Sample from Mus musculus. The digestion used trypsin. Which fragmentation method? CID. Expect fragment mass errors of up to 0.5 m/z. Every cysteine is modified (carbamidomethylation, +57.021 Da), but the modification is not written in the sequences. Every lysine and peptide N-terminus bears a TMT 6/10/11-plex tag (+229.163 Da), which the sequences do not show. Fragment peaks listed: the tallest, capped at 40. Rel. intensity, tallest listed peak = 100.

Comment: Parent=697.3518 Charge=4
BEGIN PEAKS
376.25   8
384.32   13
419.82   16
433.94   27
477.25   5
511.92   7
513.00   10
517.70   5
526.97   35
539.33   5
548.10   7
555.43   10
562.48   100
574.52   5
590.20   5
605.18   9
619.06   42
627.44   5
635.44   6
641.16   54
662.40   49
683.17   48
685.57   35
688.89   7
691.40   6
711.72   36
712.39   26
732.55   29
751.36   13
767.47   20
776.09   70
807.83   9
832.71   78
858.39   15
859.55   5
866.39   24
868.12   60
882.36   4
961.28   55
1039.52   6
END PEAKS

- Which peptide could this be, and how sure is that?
  VHDEGVWALQVNDAFTHVYSGGR
Certainty: 0.99
Other possibilities: n/a

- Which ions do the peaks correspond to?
  562.48 [b8 2+] | 832.71 [y15 2+] | 776.09 [y14 2+] | 868.12 [y16 2+] | 961.28 [y17 2+] | 641.16 [y17 3+] | 662.40 [y12 2+] | 683.17 [b10 2+] | 619.06 [b9 2+] | 711.72 [y13 2+] | 526.97 [b7 2+] | 732.55 [b11 2+] | 433.94 [b6 2+] | 866.39 [b6] | 767.47 [b5] | 858.39 [y8-H2O] | 384.32 [b5 2+] | 555.43 [y15 3+] | 605.18 [y11 2+] | 376.25 [y4] | 859.55 [y8-H2O iso1] | 539.33 [y5] | 882.36 [b14 2+]

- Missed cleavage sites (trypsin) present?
  Missed sites: 0.

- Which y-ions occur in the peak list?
  y4, y5, y11, y12, y13, y14, y15, y16 and y17.

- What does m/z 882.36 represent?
  m/z 882.36 represents b14 2+, namely the first 14 residues (VHDEGVWALQVNDA), charge 2+.

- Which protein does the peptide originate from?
  WD repeat-containing protein 48 (Wdr48, Q8BH57), residues 250 to 272.